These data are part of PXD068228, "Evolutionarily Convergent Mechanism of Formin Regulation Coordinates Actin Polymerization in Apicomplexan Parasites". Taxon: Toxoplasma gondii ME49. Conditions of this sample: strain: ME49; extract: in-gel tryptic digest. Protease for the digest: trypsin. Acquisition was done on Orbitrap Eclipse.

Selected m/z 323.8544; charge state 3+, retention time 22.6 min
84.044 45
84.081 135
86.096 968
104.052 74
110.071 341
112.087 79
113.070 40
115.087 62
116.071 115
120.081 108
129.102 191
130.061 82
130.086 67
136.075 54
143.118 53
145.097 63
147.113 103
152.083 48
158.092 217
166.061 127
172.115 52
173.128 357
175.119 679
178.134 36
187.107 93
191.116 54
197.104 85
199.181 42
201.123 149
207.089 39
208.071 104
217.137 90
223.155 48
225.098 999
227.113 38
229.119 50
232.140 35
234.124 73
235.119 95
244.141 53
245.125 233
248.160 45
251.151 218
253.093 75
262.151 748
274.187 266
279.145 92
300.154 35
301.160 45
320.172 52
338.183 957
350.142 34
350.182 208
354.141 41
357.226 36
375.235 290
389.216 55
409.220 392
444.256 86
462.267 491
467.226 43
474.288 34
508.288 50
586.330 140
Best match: SHLAVSLSR - confident, 99%
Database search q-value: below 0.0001; Source protein: Uncharacterized protein (TGME49_239400, A0A125YXW8); Organism: Toxoplasma gondii; Residues the ladder does not order: S1-H2
Explained peaks: 86.096 imm. L/I; 110.071 imm. H; 112.087 imm. R-NH3; 158.092 y1-NH3; 173.128 SL-CO internal; 175.119 y1; 187.107 VS internal; 197.104 a2; 201.123 SL internal; 207.089 b2-H2O; 223.155 HL-CO internal; 225.098 b2; 244.141 y2-H2O; 245.125 y2-NH3; 251.151 HL internal; 262.151 y2; 320.172 b3-H2O; 338.183 b3; 357.226 y3-H2O; 375.235 y3; 389.216 b8-H2O++; 409.220 b4; 444.256 y4-H2O; 462.267 y4; 508.288 b5